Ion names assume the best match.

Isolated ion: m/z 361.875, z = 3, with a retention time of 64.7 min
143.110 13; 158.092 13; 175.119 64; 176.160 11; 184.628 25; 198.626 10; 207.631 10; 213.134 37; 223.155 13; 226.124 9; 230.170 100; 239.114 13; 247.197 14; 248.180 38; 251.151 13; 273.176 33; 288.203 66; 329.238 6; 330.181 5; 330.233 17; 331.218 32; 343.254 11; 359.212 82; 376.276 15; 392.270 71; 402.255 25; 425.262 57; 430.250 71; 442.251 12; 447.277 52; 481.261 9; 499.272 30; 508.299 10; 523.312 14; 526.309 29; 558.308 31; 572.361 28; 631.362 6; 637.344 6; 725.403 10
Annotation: 175.119 -> y(1) | 288.203 -> y(2) | 425.262 -> y(3) | 213.134 -> y(3) 2+ | 526.309 -> y(4) | 725.403 -> y(6) | 359.212 -> b(1) | 430.250 -> b(2) | 558.308 -> b(3) | 158.092 -> y(1)-NH3 | 508.299 -> y(4)-H2O | 637.344 -> y(5)-NH3 | 331.218 -> a(1) | 402.255 -> a(2) | 223.155 -> internal HI-CO | 239.114 -> internal TH | 251.151 -> internal HI | 230.170 -> whole tag
ID: (+229.16)-EAQTHIR (prob. 0.99)
Modified residues: a TMT 6/10/11-plex tag on the N-terminus
Molecular formula: C43[13C]4H79N14[15N]O14
Theoretical neutral mass: 1082.6035 Da
Intensity explained: 61%
Bonds covered: 6 of 6
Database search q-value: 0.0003
Order not fixed by the main ion series: none

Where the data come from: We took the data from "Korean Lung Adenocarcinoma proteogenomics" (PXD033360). Derived from Homo sapiens. Conditions of this sample: material: lung tissue; clinical group: never-smoker lung adenocarcinoma without EGFR or ALK alteration; extract: tryptic peptides, high-pH reversed-phase fraction, global proteome; fraction: 15. The protease here was trypsin. Instrument: Q Exactive; fragmentation: HCD.